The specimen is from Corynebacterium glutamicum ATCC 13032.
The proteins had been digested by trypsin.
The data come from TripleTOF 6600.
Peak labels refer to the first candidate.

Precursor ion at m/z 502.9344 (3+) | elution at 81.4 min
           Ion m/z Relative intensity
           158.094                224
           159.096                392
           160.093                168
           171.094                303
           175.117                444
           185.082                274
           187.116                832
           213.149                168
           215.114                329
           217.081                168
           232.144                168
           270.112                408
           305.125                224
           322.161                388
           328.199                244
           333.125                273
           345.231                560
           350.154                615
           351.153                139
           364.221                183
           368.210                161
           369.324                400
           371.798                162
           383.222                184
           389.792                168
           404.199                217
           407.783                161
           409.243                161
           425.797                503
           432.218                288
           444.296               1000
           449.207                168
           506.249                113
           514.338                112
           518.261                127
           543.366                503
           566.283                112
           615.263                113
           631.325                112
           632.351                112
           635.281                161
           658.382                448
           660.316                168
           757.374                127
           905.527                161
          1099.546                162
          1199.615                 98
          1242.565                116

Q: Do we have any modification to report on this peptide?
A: No, nothing to report.

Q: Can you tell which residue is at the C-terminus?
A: Arginine, R.

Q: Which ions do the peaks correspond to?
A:
- 158.094: y1-NH3
- 159.096: immonium W
- 175.117: y1
- 215.114: y2-NH3
- 232.144: y2
- 322.161: a2
- 328.199: y3-NH3
- 345.231: y3
- 350.154: b2
- 444.296: y4
- 543.366: y5
- 658.382: y6

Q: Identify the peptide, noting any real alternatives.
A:
1) WYVIDATDVVLGR 0.99